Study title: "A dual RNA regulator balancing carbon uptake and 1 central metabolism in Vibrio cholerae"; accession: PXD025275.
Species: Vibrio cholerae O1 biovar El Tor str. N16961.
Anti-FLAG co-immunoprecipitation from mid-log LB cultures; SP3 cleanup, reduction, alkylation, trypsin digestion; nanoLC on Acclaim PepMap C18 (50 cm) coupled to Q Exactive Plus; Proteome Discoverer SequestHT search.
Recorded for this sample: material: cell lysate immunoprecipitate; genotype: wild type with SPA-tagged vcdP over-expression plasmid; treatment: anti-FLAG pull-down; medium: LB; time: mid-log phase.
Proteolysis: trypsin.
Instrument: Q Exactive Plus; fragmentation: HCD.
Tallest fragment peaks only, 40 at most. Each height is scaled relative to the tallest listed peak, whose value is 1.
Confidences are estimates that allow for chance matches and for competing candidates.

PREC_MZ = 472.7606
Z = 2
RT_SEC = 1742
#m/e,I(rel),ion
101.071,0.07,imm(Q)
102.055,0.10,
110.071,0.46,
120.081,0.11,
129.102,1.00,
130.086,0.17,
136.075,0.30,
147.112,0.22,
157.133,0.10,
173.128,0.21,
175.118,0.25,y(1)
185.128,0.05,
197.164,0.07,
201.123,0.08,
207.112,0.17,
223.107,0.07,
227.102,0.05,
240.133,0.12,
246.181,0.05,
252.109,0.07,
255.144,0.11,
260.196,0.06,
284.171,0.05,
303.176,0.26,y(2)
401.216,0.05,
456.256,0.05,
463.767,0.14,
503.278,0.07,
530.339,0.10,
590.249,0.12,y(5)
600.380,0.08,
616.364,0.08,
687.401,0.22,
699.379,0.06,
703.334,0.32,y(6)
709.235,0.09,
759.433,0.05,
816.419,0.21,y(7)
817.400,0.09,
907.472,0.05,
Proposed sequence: KLLGDDQR [very strong, 99%]
Modifications: none
Calculated monoisotopic mass: 943.5087 Da
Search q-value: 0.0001
Source protein: tRNA U34 carboxymethyltransferase (cmoB, Q9KSU3)
Protein positions: 166-173
Protein's organism: Vibrio cholerae
Order taken from the database: G4-D6